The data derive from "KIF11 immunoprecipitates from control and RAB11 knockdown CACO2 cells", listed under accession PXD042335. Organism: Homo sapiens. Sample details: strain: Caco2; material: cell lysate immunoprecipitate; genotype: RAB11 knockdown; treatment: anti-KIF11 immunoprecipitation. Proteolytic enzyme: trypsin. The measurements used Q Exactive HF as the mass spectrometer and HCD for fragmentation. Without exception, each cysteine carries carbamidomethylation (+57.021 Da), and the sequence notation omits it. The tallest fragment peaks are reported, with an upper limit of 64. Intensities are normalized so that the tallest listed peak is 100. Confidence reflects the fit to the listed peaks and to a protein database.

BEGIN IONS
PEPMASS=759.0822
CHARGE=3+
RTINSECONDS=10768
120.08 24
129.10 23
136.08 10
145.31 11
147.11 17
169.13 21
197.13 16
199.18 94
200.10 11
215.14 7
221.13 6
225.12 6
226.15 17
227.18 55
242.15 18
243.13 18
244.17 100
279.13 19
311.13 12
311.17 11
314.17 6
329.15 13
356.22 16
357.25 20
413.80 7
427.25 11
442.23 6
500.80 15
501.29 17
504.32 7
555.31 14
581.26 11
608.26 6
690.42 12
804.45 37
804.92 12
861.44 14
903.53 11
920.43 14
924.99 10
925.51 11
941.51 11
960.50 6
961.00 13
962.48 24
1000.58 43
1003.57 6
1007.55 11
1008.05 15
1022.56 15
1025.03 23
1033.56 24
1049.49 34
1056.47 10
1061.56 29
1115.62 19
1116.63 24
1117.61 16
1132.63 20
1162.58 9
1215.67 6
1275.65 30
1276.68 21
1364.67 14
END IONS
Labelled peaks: no assignments
Candidates, best first: none found
Precursor neutral mass: 2274.225 Da